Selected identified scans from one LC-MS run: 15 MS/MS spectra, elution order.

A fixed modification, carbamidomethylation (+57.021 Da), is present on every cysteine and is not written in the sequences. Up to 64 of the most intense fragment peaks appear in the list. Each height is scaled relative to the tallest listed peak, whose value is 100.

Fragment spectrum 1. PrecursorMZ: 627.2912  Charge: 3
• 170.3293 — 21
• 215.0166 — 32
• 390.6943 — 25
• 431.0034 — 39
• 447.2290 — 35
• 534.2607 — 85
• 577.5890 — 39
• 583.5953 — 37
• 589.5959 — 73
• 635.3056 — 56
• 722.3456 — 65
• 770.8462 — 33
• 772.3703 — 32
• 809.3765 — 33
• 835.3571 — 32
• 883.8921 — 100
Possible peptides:
#1 IPEGDKDTGGTSSTSGSGAR: 90%
Annotation: y(5) = 447.2290; y(6) = 534.2607; y(19)+++ = 589.5959; y(7) = 635.3056; y(8) = 722.3456; y(17)++ = 770.8462; y(9) = 809.3765; y(18)++ = 835.3571; y(19)++ = 883.8921

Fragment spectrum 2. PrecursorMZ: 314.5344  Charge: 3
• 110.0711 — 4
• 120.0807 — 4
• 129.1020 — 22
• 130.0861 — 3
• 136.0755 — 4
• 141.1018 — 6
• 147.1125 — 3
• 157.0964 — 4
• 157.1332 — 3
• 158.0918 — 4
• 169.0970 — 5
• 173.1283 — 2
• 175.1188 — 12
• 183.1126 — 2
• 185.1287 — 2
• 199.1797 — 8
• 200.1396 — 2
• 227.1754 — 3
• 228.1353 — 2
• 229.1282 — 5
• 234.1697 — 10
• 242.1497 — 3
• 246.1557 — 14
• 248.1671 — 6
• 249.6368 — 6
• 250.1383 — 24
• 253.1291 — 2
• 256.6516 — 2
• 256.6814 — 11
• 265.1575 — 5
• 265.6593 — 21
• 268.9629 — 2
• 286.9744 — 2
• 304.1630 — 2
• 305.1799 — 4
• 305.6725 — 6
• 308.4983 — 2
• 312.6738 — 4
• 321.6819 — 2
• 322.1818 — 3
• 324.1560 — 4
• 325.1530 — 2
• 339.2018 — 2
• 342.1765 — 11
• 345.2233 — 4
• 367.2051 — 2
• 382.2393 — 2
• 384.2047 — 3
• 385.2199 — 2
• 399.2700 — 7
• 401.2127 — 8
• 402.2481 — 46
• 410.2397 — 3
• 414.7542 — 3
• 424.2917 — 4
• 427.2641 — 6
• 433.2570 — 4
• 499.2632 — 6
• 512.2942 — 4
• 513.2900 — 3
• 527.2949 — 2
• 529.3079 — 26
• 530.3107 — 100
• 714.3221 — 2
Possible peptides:
#1 IKNAIGVAR: 99%
Annotation: y(1)-NH3 = 158.0918; y(1) = 175.1188; GVA internal = 228.1353; y(2)-NH3 = 229.1282; AIG internal = 242.1497; y(2) = 246.1557; b(3)-NH3 = 339.2018; y(3) = 345.2233; y(4)-NH3 = 385.2199; a(4) = 399.2700; y(4) = 402.2481; b(4)-NH3 = 410.2397; y(8)++ = 414.7542; b(4) = 427.2641

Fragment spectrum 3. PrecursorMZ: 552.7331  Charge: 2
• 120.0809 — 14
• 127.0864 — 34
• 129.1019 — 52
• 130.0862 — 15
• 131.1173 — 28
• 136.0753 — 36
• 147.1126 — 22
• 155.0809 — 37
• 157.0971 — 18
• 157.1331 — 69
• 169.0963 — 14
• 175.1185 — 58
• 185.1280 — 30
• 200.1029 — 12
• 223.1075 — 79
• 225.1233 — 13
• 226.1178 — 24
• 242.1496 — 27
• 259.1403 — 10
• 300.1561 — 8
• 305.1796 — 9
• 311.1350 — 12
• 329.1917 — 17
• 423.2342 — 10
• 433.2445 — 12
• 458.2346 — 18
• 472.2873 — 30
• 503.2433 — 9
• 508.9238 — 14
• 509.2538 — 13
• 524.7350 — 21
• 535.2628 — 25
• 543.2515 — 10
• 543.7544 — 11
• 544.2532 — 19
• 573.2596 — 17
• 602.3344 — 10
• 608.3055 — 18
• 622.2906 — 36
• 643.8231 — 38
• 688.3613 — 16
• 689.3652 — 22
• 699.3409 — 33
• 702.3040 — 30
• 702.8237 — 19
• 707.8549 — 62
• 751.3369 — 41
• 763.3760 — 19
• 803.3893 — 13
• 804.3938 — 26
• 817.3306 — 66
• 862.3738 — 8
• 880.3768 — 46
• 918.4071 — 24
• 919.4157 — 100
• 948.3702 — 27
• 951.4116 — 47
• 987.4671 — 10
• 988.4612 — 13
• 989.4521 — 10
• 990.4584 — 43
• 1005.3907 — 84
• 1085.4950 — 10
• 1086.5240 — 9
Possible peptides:
#1 VGMDEDEGPR: 99%
Annotation: a(2) = 129.1019; b(2) = 157.0971; y(1) = 175.1185; y(3) = 329.1917; y(4) = 458.2346; y(5) = 573.2596; y(6) = 702.3040; y(7) = 817.3306; y(8) = 948.3702; y(9) = 1005.3907
Probable second peptide in the scan: LADDSEPTVR, 2+, precursor 551.77. Ions: b(2) = 185.1280; b(3) = 300.1561; y(4) = 472.2873; y(6) = 688.3613; y(7) = 803.3893; y(9) = 989.4521

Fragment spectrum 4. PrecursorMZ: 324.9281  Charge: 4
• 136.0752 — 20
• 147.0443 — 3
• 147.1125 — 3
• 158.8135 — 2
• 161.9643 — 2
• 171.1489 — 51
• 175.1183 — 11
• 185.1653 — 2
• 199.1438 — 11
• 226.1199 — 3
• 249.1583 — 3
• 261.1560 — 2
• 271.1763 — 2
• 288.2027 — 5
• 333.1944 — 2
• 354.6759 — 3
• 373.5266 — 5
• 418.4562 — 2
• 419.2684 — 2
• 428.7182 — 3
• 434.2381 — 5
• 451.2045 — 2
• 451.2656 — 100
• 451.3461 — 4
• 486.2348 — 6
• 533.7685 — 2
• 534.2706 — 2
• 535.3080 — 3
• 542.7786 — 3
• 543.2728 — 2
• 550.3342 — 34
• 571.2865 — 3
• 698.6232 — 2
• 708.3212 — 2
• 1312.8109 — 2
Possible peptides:
#1 IVLDHEKEWK: 90%
Annotation: y(1) = 147.1125; a(2) = 185.1653; y(2) = 333.1944; y(6)++ = 428.7182; y(7)++ = 486.2348; y(8)-H2O++ = 533.7685; y(8)-NH3++ = 534.2706; y(8)++ = 542.7786

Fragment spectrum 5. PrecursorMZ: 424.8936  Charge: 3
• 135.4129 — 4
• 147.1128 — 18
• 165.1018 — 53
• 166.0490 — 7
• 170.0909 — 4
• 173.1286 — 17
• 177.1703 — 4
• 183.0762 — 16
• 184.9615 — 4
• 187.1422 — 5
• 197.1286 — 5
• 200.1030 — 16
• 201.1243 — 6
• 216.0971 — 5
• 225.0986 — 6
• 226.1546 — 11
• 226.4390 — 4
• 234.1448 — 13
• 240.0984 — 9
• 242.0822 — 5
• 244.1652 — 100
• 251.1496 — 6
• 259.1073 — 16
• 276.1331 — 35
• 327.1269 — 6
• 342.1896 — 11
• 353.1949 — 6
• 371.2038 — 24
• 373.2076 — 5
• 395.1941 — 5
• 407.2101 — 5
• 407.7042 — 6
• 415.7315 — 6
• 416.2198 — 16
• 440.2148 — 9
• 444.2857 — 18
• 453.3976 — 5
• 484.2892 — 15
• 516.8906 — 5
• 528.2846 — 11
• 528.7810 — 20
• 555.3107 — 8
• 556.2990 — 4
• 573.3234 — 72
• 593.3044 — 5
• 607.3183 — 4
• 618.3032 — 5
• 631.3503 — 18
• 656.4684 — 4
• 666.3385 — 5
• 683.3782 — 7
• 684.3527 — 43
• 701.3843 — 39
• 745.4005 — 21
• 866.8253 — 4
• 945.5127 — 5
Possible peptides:
#1 AQQSLNFIHSK: 99%
Annotation: y(1) = 147.1128; b(2)-NH3 = 183.0762; b(2) = 200.1030; y(2) = 234.1448; y(3)-H2O = 353.1949; y(3) = 371.2038; y(6)++ = 373.2076; y(4) = 484.2892; b(5) = 528.2846; y(9)-NH3++ = 528.7810; y(5) = 631.3503; y(6) = 745.4005; y(8) = 945.5127

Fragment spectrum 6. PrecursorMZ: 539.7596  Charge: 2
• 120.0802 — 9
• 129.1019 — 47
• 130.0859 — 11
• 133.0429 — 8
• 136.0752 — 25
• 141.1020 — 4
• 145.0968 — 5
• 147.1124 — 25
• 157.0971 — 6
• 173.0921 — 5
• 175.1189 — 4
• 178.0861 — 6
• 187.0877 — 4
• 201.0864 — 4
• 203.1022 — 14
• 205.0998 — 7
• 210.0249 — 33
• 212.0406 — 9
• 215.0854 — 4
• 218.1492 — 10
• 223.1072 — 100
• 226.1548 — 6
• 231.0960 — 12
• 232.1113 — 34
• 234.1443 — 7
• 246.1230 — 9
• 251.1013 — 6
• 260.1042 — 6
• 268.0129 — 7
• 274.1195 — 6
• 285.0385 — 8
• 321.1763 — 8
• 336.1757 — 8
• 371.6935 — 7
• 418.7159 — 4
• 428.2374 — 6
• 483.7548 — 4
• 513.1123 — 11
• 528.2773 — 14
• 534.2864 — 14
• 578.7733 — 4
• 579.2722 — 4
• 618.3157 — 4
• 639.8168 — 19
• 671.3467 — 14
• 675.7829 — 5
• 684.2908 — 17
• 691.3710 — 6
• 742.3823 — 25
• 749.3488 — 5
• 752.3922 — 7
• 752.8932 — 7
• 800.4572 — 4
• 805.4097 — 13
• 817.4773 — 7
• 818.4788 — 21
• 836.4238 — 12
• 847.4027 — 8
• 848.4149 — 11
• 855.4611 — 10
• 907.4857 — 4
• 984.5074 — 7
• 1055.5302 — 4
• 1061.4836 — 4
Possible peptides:
#1 TEVMDDLQK: 90%
Annotation: y(1)-H2O = 129.1019; y(1)-NH3 = 130.0859; y(1) = 147.1124; a(2) = 203.1022; b(2) = 231.0960; y(6) = 749.3488; y(7) = 848.4149

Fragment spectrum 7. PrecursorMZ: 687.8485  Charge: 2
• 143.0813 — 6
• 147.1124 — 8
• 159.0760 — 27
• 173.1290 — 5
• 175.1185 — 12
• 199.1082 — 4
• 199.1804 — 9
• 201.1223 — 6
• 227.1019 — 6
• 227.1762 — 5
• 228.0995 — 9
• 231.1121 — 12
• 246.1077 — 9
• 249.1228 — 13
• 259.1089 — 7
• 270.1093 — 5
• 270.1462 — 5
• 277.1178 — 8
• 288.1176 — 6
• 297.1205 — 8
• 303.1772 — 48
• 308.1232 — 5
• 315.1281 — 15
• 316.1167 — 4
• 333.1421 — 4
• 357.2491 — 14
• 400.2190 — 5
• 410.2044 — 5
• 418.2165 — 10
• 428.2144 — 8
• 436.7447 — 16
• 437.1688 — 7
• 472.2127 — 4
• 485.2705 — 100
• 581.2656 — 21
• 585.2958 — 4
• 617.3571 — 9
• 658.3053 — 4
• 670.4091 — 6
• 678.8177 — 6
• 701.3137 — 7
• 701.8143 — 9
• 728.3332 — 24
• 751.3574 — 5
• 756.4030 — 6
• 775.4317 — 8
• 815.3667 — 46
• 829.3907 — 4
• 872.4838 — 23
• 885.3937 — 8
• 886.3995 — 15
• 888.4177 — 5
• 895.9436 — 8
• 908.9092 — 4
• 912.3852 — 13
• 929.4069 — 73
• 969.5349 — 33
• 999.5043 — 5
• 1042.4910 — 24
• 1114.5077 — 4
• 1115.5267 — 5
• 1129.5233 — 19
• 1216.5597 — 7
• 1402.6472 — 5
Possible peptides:
#1 EFEPPSAGAAVTAK: 99%
Annotation: y(1) = 147.1124; y(2)-NH3 = 201.1223; a(2) = 249.1228; b(2)-H2O = 259.1089; b(2) = 277.1178; PPSAG internal = 410.2044; y(10)++ = 436.7447; y(11)++ = 485.2705; y(7) = 617.3571; y(9) = 775.4317; y(10) = 872.4838; b(9) = 886.3995; y(11) = 969.5349
Probable second peptide in the scan: TGSSLNSFYDQR, 2+, precursor 687.81. Ions: b(2) = 159.0760; y(1) = 175.1185; b(3) = 246.1077; y(2) = 303.1772; b(4) = 333.1421; y(4) = 581.2656; y(5) = 728.3332; y(6) = 815.3667; y(7) = 929.4069; y(8) = 1042.4910; y(9) = 1129.5233; y(10) = 1216.5597

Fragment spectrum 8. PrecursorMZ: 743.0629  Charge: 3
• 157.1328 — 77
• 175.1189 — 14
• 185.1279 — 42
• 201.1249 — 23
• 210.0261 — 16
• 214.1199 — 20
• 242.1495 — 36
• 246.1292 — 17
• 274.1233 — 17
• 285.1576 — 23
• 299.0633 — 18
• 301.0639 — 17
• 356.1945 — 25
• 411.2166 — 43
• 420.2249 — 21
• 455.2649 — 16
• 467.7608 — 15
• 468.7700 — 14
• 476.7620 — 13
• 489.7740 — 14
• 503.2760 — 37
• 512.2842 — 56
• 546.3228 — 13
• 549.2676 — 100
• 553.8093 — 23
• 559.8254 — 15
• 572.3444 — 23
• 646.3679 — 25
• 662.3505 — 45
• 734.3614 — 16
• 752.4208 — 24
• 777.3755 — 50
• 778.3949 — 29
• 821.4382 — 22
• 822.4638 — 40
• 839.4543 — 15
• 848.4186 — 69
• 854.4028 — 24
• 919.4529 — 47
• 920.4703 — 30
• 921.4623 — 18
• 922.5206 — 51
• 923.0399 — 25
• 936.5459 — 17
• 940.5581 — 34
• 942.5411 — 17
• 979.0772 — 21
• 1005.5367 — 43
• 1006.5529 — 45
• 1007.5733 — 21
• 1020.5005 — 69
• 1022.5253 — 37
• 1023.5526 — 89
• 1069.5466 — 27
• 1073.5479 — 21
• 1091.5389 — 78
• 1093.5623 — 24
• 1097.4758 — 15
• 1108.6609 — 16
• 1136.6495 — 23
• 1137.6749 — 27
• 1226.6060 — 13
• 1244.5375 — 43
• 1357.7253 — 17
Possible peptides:
#1 AIPRPTSVNSIATAADLPSSMK: 90%
Annotation: a(2) = 157.1328; b(2) = 185.1279; SI internal = 201.1249; VN internal = 214.1199; b(9)++ = 468.7700; b(10)-H2O++ = 503.2760; b(10)++ = 512.2842; y(5) = 549.2676; b(11)-H2O++ = 559.8254; y(6) = 662.3505; y(7) = 777.3755; y(8) = 848.4186; y(9) = 919.4529; b(10)-H2O = 1005.5367; y(10) = 1020.5005; b(10) = 1023.5526; y(21)-H2O++ = 1069.5466; y(11) = 1091.5389; b(11) = 1136.6495

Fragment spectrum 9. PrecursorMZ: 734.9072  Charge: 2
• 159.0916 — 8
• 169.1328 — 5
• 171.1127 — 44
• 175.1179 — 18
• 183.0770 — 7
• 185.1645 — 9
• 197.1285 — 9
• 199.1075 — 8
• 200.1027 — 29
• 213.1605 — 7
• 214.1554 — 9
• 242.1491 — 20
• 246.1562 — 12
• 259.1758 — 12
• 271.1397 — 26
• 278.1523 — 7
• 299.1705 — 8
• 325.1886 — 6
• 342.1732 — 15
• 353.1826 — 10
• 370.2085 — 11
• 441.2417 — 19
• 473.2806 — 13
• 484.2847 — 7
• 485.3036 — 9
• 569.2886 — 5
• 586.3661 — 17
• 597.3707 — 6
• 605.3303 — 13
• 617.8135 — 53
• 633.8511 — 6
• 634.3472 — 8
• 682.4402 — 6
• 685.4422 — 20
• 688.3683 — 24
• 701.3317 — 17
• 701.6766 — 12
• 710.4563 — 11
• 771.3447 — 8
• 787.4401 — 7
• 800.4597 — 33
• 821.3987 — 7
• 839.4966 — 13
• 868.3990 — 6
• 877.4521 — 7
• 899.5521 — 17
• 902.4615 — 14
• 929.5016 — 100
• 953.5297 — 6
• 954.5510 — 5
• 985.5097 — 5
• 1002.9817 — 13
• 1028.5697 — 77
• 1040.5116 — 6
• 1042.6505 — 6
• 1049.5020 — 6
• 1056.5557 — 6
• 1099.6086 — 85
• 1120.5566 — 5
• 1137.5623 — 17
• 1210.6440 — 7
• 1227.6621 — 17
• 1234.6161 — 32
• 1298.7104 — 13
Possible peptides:
#1 VAAQAVEDVLNIAR: 99%
Annotation: b(2) = 171.1127; y(1) = 175.1179; VL-CO internal = 185.1645; AQ internal = 200.1027; VL internal = 213.1605; a(3) = 214.1554; b(3) = 242.1491; y(2) = 246.1562; AAQ internal = 271.1397; QAV internal = 299.1705; AAQA internal = 342.1732; b(4)-NH3 = 353.1826; b(4) = 370.2085; b(5) = 441.2417; y(4) = 473.2806; y(5) = 586.3661; y(11)-H2O++ = 605.3303; y(6) = 685.4422; y(7) = 800.4597; y(8) = 929.5016; y(9) = 1028.5697; y(10) = 1099.6086; y(11)-NH3 = 1210.6440; y(11) = 1227.6621; y(12) = 1298.7104
Probable second peptide in the scan: IRVDILENQAM(ox)DVSNQLAR, 3+, precursor 734.38. Ions: b(4) = 484.2847; b(5) = 597.3707; y(6) = 688.3683; b(6) = 710.4563; y(7) = 787.4401; b(7) = 839.4966; y(8) = 902.4615; y(9) = 1049.5020

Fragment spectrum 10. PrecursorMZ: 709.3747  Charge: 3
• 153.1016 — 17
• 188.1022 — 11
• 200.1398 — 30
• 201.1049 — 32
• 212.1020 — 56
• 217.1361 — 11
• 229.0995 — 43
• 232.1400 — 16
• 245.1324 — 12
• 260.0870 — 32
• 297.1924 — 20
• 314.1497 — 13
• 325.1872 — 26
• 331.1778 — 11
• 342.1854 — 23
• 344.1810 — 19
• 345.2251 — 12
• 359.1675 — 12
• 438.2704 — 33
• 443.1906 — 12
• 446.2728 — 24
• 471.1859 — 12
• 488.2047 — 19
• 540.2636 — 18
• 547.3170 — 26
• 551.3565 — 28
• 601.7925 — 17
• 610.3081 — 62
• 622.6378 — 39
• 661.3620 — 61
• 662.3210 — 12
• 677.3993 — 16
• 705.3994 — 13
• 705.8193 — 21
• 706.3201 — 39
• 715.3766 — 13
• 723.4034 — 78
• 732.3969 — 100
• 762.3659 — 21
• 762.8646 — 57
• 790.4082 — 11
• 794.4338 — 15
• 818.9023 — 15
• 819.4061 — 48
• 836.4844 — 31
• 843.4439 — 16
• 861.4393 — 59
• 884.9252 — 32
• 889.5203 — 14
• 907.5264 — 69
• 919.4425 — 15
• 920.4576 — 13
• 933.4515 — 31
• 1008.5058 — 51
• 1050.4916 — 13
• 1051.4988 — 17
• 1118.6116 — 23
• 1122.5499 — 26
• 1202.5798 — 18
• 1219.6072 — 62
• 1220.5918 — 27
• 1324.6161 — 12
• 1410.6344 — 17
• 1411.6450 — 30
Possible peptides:
#1 PGGLLLGDLAPNFEANTTIGR: 99%
Annotation: b(3) = 212.1020; y(2) = 232.1400; a(4) = 297.1924; b(4) = 325.1872; y(3) = 345.2251; b(5) = 438.2704; y(4) = 446.2728; y(5) = 547.3170; b(6) = 551.3565; y(11)-NH3++ = 601.7925; y(11)++ = 610.3081; y(6) = 661.3620; b(8)-H2O = 705.3994; y(7)-NH3 = 715.3766; b(8) = 723.4034; y(7) = 732.3969; b(9) = 836.4844; y(8)-H2O = 843.4439; y(8) = 861.4393; b(10)-H2O = 889.5203; b(10) = 907.5264; y(9) = 1008.5058; b(12) = 1118.6116; y(10) = 1122.5499; y(11)-NH3 = 1202.5798; y(11) = 1219.6072
Probable second peptide in the scan: SGDPMILSCLMEHLYTEK, 3+, precursor 708.66. Ions: b(3) = 260.0870; y(4) = 540.2636; y(6) = 790.4082; y(8) = 1050.4916; y(11) = 1410.6344

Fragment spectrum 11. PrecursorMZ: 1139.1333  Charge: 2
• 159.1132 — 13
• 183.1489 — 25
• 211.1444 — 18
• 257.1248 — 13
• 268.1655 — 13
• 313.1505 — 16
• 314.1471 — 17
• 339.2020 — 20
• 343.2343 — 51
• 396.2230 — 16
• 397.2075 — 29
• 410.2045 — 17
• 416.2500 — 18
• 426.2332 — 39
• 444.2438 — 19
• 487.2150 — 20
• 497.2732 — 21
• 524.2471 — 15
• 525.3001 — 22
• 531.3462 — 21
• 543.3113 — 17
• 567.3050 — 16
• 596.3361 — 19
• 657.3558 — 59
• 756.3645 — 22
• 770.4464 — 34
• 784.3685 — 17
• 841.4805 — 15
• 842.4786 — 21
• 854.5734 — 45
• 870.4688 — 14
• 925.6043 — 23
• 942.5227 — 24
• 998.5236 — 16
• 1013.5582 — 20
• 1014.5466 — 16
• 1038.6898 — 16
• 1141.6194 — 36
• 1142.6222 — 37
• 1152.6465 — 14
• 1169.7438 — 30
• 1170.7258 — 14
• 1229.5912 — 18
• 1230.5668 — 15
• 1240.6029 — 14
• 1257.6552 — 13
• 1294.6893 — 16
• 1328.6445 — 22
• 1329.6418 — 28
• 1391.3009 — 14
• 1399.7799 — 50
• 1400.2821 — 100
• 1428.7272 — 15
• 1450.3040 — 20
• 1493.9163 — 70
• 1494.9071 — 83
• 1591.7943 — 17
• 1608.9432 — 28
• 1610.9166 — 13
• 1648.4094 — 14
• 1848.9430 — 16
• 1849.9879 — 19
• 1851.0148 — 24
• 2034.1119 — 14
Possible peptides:
#1 GAANINQDPQVMLAPLISIALK: 90%
Annotation: AAN internal = 257.1248; b(4) = 314.1471; b(5)-NH3 = 410.2045; b(6)-NH3 = 524.2471; y(5) = 531.3462; a(8) = 756.3645; b(8) = 784.3685; y(8) = 854.5734; y(9) = 925.6043; y(10) = 1038.6898; y(11) = 1169.7438; y(14) = 1493.9163; y(14) M+1 = 1494.9071; y(15) = 1608.9432; y(17) = 1851.0148

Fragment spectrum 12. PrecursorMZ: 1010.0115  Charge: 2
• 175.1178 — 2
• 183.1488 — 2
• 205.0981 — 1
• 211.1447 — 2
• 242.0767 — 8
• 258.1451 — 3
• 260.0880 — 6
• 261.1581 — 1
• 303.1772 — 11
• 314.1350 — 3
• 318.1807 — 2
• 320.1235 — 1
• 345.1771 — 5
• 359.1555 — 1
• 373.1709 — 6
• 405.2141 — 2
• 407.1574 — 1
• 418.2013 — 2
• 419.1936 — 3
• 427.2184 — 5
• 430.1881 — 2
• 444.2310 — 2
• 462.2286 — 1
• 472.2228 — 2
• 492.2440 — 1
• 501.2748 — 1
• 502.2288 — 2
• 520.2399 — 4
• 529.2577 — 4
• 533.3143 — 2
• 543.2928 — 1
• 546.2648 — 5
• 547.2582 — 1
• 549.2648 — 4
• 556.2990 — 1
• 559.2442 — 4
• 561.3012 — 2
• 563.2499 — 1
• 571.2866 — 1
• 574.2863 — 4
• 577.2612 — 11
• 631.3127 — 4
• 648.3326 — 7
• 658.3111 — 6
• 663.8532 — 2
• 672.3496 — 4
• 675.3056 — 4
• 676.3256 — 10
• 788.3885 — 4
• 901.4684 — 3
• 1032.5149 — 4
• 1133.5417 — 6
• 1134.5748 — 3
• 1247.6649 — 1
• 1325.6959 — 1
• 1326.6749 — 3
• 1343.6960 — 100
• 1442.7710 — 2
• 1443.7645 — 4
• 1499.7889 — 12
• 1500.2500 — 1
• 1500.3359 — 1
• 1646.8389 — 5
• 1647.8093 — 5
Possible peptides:
#1 DSGLFGVPLTMLLEQDQR: 99%
Annotation: y(1) = 175.1178; PL-CO internal = 183.1488; FG internal = 205.0981; PL internal = 211.1447; b(3)-H2O = 242.0767; SGL internal = 258.1451; b(3) = 260.0880; LF internal = 261.1581; y(2) = 303.1772; GLF internal = 318.1807; a(4) = 345.1771; b(4) = 373.1709; SGLF internal = 405.2141; y(3) = 418.2013; a(5) = 492.2440; b(5)-H2O = 502.2288; b(5) = 520.2399; y(4) = 546.2648; a(6) = 549.2648; b(6)-H2O = 559.2442; b(6) = 577.2612; a(7) = 648.3326; b(7)-H2O = 658.3111; y(11)++ = 672.3496; y(5) = 675.3056; b(7) = 676.3256; y(6) = 788.3885; y(7) = 901.4684; y(8) = 1032.5149; y(9) = 1133.5417; y(11)-H2O = 1325.6959; y(11)-NH3 = 1326.6749; y(11) = 1343.6960; y(12) = 1442.7710; y(13) = 1499.7889; y(14) = 1646.8389

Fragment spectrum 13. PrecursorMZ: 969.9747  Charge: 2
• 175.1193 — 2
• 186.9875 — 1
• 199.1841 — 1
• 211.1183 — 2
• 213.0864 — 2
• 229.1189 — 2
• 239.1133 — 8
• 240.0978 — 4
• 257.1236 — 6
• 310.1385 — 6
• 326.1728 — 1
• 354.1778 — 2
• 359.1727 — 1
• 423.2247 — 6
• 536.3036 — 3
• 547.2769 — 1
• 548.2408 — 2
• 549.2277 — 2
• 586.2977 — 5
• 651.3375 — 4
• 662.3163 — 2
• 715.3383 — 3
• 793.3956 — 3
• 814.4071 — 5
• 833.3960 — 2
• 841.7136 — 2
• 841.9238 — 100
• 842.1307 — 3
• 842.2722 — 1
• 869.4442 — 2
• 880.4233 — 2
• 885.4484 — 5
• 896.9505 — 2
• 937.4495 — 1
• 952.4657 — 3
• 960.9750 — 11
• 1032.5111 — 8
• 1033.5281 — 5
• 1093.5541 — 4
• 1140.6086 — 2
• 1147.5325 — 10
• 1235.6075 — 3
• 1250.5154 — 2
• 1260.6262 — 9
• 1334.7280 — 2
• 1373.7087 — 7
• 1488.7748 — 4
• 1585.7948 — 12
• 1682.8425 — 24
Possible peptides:
#1 QQPPDLLDFAVEYFTR: 90%
Annotation: y(1) = 175.1193; PD internal = 213.0864; DL internal = 229.1189; b(2)-H2O = 239.1133; b(2)-NH3 = 240.0978; b(2) = 257.1236; PPD internal = 310.1385; PDL internal = 326.1728; b(3) = 354.1778; PPDL internal = 423.2247; PPDLL internal = 536.3036; b(5)-H2O = 548.2408; b(5)-NH3 = 549.2277; y(4) = 586.2977; PPDLLD internal = 651.3375; b(6)-NH3 = 662.3163; y(5) = 715.3383; y(13)++ = 793.3956; y(6) = 814.4071; y(14)++ = 841.9238; y(7) = 885.4484; y(15)-H2O++ = 896.9505; precursor-H2O++ = 960.9750; y(8) = 1032.5111; y(9) = 1147.5325; y(10) = 1260.6262; y(11) = 1373.7087; y(13) = 1585.7948; y(14) = 1682.8425

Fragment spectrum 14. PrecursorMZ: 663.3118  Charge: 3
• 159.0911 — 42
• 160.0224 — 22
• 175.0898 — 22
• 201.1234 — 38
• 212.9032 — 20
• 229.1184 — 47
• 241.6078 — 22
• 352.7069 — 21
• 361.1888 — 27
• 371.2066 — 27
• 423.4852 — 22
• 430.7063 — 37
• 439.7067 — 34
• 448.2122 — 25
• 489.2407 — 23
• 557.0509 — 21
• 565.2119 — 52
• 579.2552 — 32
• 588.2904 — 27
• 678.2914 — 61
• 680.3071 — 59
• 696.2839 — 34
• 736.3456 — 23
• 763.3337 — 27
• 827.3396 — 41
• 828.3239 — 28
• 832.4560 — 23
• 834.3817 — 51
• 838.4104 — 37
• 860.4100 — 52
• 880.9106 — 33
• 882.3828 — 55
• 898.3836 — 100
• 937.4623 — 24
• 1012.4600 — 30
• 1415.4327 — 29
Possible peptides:
#1 CFAADIISVLAM(ox)TMSGER: 90%
Annotation: y(3) = 361.1888; y(4) = 448.2122; b(5) = 565.2119; y(5) = 579.2552; b(6) = 678.2914; y(6) = 680.3071; y(7) = 827.3396; y(8)-CH4SO = 834.3817; b(8)-H2O = 860.4100; y(8) = 898.3836

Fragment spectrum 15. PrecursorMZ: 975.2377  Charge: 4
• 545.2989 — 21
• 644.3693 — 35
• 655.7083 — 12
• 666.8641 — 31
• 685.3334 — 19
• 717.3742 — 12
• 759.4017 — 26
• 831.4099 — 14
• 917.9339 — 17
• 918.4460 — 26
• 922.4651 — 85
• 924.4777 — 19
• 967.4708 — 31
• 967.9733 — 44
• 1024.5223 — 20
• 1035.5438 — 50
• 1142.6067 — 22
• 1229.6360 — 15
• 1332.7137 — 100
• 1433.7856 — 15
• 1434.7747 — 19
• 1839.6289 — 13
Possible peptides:
#1 DLIDDLKSELSSNFEQVIVGMMTPTVLYDVQELR: 90%
Annotation: y(4) = 545.2989; y(5) = 644.3693; y(11)++ = 666.8641; b(6) = 685.3334; y(12)++ = 717.3742; y(6) = 759.4017; b(16)++ = 917.9339; y(7) = 922.4651; b(17)++ = 967.4708; b(17)++ M+1 = 967.9733; y(8) = 1035.5438; b(10) = 1142.6067; b(11) = 1229.6360; y(11) = 1332.7137; y(12) = 1433.7856

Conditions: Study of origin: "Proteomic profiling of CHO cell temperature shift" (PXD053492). Taxon: Cricetulus griseus. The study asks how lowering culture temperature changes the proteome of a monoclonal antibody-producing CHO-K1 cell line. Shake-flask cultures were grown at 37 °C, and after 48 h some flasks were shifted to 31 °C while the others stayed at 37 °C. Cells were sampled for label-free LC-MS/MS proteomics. Experimental condition: strain: CHO-K1 (monoclonal antibody producing); material: cells; medium: SFM-II; treatment: 37 °C (no shift). Proteins were digested with trypsin. Run on Orbitrap Eclipse, fragmented with HCD.